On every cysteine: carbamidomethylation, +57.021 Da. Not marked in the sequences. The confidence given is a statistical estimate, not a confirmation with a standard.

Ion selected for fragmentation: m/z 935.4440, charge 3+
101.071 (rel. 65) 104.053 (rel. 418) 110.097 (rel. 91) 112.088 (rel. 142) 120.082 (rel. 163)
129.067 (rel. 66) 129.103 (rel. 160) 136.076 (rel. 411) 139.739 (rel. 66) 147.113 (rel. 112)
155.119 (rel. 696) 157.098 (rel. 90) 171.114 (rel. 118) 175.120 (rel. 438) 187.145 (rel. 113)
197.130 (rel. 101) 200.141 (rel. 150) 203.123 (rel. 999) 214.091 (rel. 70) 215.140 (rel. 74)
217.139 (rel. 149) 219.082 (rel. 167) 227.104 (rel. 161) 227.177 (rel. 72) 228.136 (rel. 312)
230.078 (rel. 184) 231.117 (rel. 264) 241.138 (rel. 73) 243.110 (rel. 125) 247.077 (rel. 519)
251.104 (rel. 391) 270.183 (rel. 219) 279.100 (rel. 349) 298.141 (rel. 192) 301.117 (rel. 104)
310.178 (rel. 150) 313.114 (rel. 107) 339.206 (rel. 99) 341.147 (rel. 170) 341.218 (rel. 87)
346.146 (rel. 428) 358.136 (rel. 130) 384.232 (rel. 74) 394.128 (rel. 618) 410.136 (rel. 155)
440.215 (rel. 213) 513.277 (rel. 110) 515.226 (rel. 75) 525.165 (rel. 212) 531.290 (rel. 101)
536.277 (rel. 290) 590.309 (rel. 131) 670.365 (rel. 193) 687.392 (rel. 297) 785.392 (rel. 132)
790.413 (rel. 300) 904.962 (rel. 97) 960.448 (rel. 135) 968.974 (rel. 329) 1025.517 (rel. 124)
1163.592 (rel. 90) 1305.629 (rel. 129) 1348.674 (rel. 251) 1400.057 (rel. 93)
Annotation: 175.120: y1, 687.392: y5, 590.309: y9²⁺, 790.413: y13²⁺, 968.974: y17²⁺, 1025.517: y18²⁺, 231.117: b2, 346.146: b3, 670.365: y5-NH3, 785.392: y6-NH3, 203.123: a2, 243.110: internal GAN, 301.117: internal AND, 358.136: internal GAND, 394.128: internal DYD, 513.277: internal LENR, 525.165: internal MDYD, 104.053: imm M, 112.088: imm R-NH3, 136.076: imm Y
Proposed peptides:
#1 VMDYDMIGANDTIGETYIDLENRR	90%
Chemical formula: C118H186N32O43S2; Precursor error: +11.0 ppm

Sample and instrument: The study covers Rattus norvegicus and Clonorchis sinensis. Proteins in urea lysis buffer were acetone precipitated, reduced, alkylated and trypsin digested, then desalted on Strata X SPE. NanoLC (EASY-nLC 1000, C18) coupled to an LTQ Orbitrap Elite, data-dependent top-20 HCD. Sample details: time: adult stage. The peptides come from proteins digested with trypsin. Data were collected on LTQ Orbitrap Elite.